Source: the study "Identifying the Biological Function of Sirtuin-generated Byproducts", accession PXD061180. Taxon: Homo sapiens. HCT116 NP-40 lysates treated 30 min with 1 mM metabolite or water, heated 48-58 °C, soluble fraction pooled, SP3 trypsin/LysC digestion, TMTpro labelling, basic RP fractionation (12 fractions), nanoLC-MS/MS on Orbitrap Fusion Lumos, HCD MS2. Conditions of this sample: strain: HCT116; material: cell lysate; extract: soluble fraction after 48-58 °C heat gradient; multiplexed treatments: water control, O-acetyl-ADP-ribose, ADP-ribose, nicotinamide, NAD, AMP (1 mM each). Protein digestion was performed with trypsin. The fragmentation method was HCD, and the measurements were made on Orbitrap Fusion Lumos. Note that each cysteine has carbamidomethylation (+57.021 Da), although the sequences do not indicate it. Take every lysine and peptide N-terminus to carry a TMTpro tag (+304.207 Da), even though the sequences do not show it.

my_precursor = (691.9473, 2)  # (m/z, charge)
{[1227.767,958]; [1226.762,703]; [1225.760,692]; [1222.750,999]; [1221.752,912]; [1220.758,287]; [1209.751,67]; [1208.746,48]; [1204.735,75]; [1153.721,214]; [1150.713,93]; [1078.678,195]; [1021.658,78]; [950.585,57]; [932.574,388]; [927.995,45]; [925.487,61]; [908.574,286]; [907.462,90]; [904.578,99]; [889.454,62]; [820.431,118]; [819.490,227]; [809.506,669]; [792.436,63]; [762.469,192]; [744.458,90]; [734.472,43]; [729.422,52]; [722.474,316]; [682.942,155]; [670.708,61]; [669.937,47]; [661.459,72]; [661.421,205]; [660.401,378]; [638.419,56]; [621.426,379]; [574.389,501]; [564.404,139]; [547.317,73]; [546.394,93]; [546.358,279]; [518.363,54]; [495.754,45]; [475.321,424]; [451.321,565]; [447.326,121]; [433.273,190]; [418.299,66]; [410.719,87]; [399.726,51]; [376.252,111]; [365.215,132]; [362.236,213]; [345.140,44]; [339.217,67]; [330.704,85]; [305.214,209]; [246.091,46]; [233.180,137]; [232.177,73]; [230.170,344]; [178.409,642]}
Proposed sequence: GLVSTGLK
Confidence: firm, 99%
Elemental formula: C50[13C]14H113N11[15N]4O17
Cleavages seen: 7 of 7
Protein match: Elongation factor 2 (EEF2, P13639)
Measured neutral mass: 1381.880 Da
Cleavage: one end was not made by the enzyme
Residues the ladder does not order: none
Assignments:
305.214 tag ion
362.236 b1
447.326 a2
451.321 y1
475.321 b2
546.394 a3
564.404 y2
574.389 b3
621.426 y3
661.421 b4
682.942 parent-H2O++
722.474 y4
734.472 a5
744.458 b5-H2O
762.469 b5
809.506 y5
819.490 b6
904.578 a7
908.574 y6
932.574 b7
1021.658 y7